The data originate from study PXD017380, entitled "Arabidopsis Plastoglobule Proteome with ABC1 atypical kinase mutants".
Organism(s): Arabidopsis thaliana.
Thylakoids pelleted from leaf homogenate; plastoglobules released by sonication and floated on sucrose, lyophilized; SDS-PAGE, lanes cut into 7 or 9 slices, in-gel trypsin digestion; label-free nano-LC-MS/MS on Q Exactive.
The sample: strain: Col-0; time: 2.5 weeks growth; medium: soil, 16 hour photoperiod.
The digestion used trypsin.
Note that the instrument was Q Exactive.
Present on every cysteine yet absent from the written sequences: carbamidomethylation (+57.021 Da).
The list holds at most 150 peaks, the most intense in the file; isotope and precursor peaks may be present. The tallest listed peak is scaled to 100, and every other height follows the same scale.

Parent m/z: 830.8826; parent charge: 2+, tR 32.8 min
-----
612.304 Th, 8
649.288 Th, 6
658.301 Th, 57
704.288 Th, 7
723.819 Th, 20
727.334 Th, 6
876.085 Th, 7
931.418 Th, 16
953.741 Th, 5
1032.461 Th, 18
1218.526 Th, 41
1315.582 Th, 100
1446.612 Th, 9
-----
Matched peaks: 612.304 [y6], 649.288 [y13-H2O(2+)], 658.301 [y13(2+)], 723.819 [y14(2+)], 727.334 [y7], 931.418 [y9], 1032.461 [y10], 1218.526 [y12], 1315.582 [y13], 1446.612 [y14]
Sequence: TIMPGETGFDSYGASK
How sure: good, 90%
Modifications: none | Elemental formula: C72H109N17O26S | Calculated mass: 1659.7450 Da | Precursor error: +3.4 ppm | Matched intensity: 94% | Bond coverage: 7 of 15 | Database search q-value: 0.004 | Termini: one end was not made by the enzyme | Order taken from the database: T1-I2, G5-E6, G8-F9, S11-K16